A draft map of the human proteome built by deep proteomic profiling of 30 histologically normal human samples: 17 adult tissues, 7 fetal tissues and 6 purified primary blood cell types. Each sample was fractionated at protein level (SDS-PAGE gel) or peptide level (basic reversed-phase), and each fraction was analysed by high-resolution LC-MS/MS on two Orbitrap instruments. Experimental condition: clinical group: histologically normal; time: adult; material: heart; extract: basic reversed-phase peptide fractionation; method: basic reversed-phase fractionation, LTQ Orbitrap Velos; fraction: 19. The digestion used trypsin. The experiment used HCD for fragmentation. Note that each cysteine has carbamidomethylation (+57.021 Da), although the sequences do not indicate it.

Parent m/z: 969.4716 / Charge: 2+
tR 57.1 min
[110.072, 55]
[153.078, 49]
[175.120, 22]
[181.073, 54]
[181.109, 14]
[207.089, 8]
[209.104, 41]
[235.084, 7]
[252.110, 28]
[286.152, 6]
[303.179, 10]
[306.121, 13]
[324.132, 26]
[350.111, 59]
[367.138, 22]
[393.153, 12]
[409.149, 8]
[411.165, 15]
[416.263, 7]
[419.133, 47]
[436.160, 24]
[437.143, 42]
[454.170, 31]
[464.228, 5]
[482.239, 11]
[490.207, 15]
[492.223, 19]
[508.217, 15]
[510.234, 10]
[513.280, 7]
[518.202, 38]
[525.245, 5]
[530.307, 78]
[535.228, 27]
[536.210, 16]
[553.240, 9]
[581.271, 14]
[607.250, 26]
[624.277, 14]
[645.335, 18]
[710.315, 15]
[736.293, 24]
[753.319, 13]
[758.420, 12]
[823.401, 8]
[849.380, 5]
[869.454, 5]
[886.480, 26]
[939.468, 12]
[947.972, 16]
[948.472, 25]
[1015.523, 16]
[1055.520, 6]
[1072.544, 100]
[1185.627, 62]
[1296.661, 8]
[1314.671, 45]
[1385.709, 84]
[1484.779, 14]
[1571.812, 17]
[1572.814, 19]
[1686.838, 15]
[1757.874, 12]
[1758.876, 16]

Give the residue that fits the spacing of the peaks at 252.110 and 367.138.
Delta = 115.028; match: aspartate (D) (residue mass 115.027).

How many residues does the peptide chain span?
Length: 17 residues.

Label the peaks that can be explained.
175.120 [y1+] | 303.179 [y2+] | 416.263 [y3+] | 530.307 [y4+] | 645.335 [y5+] | 758.420 [y6+] | 886.480 [y7+] | 1015.523 [y8+] | 1072.544 [y9+] | 1185.627 [y10+] | 1314.671 [y11+] | 1385.709 [y12+] | 1484.779 [y13+] | 1571.812 [y14+] | 1686.838 [y15+] | 1757.874 [y16+] | 181.073 [b1+] | 252.110 [b2+] | 367.138 [b3+] | 454.170 [b4+] | 553.240 [b5+] | 624.277 [b6+] | 753.319 [b7+] | 286.152 [y2-NH3+] | 513.280 [y4-NH3+] | 869.454 [y7-NH3+] | 1055.520 [y9-NH3+] | 1296.661 [y11-H2O+] | 436.160 [b4-H2O+] | 535.228 [b5-H2O+] | 153.078 [a1+] | 525.245 [a5+] | 110.072 [imm. H] | 1572.814 [y14+ isotope] | 1758.876 [y16+ isotope]

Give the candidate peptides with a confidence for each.
(carb)-HADSVAELGEQIDNLQR
Estimated confidence: 0.99

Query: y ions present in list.
y1, y2, y3, y4, y5, y6, y7, y8, y9, y10, y11, y12, y13, y14, y15 and y16.

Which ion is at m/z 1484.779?
m/z 1484.779, ion y13+, the last 13 residues (VAELGEQIDNLQR), charge 1+.